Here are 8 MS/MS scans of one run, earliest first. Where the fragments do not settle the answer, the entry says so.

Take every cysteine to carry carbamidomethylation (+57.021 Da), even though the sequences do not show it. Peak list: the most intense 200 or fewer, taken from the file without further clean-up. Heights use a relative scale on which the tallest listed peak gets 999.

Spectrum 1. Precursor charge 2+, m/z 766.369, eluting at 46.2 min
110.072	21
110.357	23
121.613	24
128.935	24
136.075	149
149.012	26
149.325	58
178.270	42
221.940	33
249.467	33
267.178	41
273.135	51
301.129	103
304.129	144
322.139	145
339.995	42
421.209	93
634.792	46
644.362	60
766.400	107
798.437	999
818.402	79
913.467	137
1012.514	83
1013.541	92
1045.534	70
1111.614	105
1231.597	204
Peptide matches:
#1 HYWNIGIAADTDR - 0.90
Monoisotopic mass: 1530.7215 Da | Explained intensity: 27% | Neutral mass: 1530.723 Da
Ions assigned: 110.072 imm. H | 136.075 imm. Y | 273.135 a2 | 301.129 b2 | 818.402 y8 | 913.467 y9-18 | 1045.534 y10 | 1231.597 y11

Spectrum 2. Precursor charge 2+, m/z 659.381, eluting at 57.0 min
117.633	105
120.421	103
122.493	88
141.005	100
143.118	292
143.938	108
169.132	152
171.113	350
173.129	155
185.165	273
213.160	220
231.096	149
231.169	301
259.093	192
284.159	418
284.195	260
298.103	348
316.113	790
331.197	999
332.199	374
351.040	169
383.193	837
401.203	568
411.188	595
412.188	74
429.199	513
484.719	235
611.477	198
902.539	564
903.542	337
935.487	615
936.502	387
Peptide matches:
#1 VALVTGGAQGIGFK - 0.60
Neutral mass: 1316.747 Da
Ions assigned: 143.118 a2 | 171.113 b2 | 284.195 b3 | 935.487 y10

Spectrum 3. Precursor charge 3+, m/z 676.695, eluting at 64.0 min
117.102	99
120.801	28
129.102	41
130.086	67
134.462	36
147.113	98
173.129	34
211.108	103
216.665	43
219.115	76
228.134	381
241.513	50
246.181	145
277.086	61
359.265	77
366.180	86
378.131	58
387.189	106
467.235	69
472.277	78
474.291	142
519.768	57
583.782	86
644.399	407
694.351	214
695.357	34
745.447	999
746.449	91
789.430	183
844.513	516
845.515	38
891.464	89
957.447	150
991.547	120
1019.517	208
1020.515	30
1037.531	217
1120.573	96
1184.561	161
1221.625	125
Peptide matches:
#1 VQVEHTITEM[+15.9949]VTGIDIVK - 0.99
Monoisotopic mass: 2027.0609 Da | Explained intensity: 83% | Neutral mass: 2027.063 Da
Ions assigned: 129.102 y1-18 | 130.086 y1-17 | 147.113 y1 | 211.108 b2-17 | 228.134 b2 | 246.181 y2 | 277.086 internal-EM[+15.9949] | 359.265 y3 | 366.180 internal-VEH | 378.131 internal-TEM[+15.9949] | 387.189 internal-TGID | 474.291 y4 | 583.782 b10-18^2 | 644.399 y6 | 694.351 b6 | 695.357 b6 iso1 | 745.447 y7 | 746.449 y7 iso1 | 789.430 b7-18 | 844.513 y8 | 845.515 y8 iso1 | 891.464 b8-17 | 991.547 y9 | 1019.517 b9-18 | 1020.515 b9-18 iso1 | 1037.531 b9 | 1184.561 b10

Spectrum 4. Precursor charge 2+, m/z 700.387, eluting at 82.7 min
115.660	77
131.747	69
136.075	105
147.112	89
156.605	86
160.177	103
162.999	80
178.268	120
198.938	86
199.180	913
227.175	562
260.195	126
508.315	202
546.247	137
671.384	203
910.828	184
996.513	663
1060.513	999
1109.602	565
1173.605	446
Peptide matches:
#1 IIIGGGM[+15.9949]AYTFLK - 0.99
Monoisotopic mass: 1398.7581 Da | Explained intensity: 84% | Neutral mass: 1398.759 Da
Ions assigned: 136.075 imm. Y | 147.112 y1 | 199.180 a2 | 227.175 b2 | 260.195 y2 | 508.315 y4 | 671.384 y5 | 996.513 y10-64 | 1060.513 y10 | 1109.602 y11-64 | 1173.605 y11

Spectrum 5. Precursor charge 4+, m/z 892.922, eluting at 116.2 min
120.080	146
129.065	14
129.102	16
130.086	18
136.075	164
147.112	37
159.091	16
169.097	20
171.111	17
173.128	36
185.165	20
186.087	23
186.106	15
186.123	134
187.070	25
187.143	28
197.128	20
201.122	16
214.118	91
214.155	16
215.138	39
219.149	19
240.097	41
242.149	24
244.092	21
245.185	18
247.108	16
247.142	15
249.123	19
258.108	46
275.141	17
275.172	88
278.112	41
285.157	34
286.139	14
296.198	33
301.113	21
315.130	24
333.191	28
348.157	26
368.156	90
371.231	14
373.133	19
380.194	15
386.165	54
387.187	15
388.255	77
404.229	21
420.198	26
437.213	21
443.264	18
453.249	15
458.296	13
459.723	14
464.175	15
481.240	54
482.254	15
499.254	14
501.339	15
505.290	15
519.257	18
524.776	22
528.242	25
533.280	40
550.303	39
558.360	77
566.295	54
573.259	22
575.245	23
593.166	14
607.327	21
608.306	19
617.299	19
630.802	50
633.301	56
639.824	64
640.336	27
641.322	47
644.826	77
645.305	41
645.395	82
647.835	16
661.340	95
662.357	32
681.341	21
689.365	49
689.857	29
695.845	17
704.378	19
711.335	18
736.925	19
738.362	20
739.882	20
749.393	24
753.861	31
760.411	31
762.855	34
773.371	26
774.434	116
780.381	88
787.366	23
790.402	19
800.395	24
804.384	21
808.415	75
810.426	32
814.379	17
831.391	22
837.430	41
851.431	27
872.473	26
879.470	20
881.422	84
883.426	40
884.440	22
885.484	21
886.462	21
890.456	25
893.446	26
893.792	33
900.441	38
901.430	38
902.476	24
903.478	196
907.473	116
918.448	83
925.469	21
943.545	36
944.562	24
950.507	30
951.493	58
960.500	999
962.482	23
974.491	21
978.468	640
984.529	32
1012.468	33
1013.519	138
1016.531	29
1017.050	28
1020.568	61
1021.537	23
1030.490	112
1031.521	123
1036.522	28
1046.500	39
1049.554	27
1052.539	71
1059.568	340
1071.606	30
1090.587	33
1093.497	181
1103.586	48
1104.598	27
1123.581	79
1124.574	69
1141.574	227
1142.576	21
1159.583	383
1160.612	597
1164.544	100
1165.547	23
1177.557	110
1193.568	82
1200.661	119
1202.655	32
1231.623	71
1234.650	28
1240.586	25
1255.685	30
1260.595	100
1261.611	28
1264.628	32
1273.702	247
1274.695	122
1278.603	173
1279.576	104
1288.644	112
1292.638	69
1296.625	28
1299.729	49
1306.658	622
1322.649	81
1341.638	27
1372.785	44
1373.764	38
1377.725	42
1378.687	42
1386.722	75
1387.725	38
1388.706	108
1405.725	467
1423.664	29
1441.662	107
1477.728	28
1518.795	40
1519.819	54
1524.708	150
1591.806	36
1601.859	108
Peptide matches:
#1 NVADQIGATTHVGNVLSSDTFYNADPTFNDAWK - 0.90
Monoisotopic mass: 3567.6543 Da | Explained intensity: 18% | Neutral mass: 3567.659 Da
Ions assigned: 120.080 imm. F | 129.102 y1-18 | 130.086 y1-17 | 136.075 imm. Y | 147.112 y1 | 159.091 imm. W | 186.123 a2 | 214.118 b2 | 285.157 b3 | 333.191 y2 | 404.229 y3 | 519.257 y4 | 528.242 b5 | 633.301 y5 | 641.322 b6 | 681.341 b14-17^2 | 780.381 y6 | 881.422 y7 | 978.468 y8 | 1093.497 y9 | 1164.544 y10 | 1165.547 y10 iso1 | 1264.628 b13 | 1278.603 y11 | 1341.638 y24-17^2 | 1378.687 b14 | 1441.662 y12 | 1477.728 b15
Another precursor seems to contribute: EQQIPHGQIQFVITVGEESGLIGAK [z=3] - 258.108 b2 | 275.172 y3 | 386.165 b3 | 388.255 y4 | 499.254 b4 | 501.339 y5 | 558.360 y6 | 645.395 y7 | 774.434 y8 | 903.478 y9 | 918.448 b8 | 960.500 y10 | 1059.568 y11 | 1159.583 b10 | 1160.612 y12 | 1273.702 y13 | 1306.658 b11 | 1405.725 b12

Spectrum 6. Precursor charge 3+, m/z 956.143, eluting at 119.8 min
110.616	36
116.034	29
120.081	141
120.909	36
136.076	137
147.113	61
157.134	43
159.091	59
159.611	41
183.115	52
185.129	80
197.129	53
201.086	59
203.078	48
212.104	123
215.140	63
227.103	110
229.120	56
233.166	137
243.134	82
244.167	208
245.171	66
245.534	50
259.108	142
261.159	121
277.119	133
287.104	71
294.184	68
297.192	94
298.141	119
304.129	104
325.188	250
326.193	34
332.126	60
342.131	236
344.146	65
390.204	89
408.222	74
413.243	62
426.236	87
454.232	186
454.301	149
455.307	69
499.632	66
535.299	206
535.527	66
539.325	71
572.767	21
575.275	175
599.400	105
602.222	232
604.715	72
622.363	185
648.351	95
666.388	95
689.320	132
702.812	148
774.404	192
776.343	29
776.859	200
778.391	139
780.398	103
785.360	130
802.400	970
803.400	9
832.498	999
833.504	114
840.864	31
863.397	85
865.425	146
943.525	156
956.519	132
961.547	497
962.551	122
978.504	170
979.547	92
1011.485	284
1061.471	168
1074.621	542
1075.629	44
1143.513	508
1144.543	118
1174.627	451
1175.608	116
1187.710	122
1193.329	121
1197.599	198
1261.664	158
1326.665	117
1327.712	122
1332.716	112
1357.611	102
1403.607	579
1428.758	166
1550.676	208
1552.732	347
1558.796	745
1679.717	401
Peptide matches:
#1 SHHNVGGLPEDMEFELIEPINTLFK - 0.99
Monoisotopic mass: 2865.4007 Da | Explained intensity: 49% | Neutral mass: 2865.407 Da
Ions assigned: 120.081 imm. F | 147.113 y1 | 294.184 y2 | 325.188 internal-PIN | 326.193 internal-PIN iso1 | 342.131 internal-PED | 344.146 b3-18 | 390.204 internal-FEL | 426.236 internal-PINT | 454.232 internal-EPIN | 539.325 internal-PINTL | 575.275 b5 | 622.363 y5 | 689.320 b7 | 774.404 a8 | 785.360 b8-17 | 802.400 b8 | 803.400 b8 iso1 | 832.498 y7 | 833.504 y7 iso1 | 943.525 y8-18 | 961.547 y8 | 962.551 y8 iso1 | 1011.485 b10-17 | 1074.621 y9 | 1075.629 y9 iso1 | 1143.513 b11 | 1187.710 y10 | 1403.607 b13 | 1550.676 b14 | 1679.717 b15

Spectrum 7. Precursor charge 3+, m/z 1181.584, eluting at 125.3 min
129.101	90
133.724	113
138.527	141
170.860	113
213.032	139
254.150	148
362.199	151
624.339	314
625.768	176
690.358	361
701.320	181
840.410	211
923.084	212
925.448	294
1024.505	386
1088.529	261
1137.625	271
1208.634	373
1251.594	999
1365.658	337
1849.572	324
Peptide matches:
#1 VPPIM[+15.9949]AGDQVLANGVIDSDGNVIYTFTDYVNTK - 0.90
Monoisotopic mass: 3541.7287 Da | Explained intensity: 55% | Neutral mass: 3541.730 Da
Ions assigned: 129.101 y1-18 | 362.199 y3 | 624.339 y5 | 840.410 y7 | 925.448 b9 | 1024.505 b10 | 1088.529 y9 | 1208.634 b12 | 1251.594 y10

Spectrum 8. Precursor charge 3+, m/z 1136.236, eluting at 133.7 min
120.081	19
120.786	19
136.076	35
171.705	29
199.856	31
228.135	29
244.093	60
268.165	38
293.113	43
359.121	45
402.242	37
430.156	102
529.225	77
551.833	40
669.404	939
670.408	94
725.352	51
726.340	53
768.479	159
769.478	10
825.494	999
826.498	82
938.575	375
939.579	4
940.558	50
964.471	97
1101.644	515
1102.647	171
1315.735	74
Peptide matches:
#1 NEDAVLTVSALLEGEYEEEDVYIGVPAVINR - 0.90
Monoisotopic mass: 3405.6828 Da | Explained intensity: 92% | Neutral mass: 3405.686 Da
Ions assigned: 136.076 imm. Y | 228.135 internal-IN | 244.093 b2 | 268.165 internal-VPA | 293.113 internal-EY | 359.121 b3 | 402.242 y3 | 430.156 b4 | 529.225 b5 | 669.404 y6 | 670.408 y6 iso1 | 725.352 b7-18 | 768.479 y7 | 769.478 y7 iso1 | 825.494 y8 | 826.498 y8 iso1 | 938.575 y9 | 939.579 y9 iso1 | 1101.644 y10 | 1102.647 y10 iso1 | 1315.735 y12

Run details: Sample from Staphylococcus aureus. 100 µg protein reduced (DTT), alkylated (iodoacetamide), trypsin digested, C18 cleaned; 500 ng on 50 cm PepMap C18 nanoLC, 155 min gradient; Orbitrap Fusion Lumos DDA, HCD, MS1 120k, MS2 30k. Enzyme used for proteolysis: trypsin. MS instrument: Orbitrap Fusion Lumos.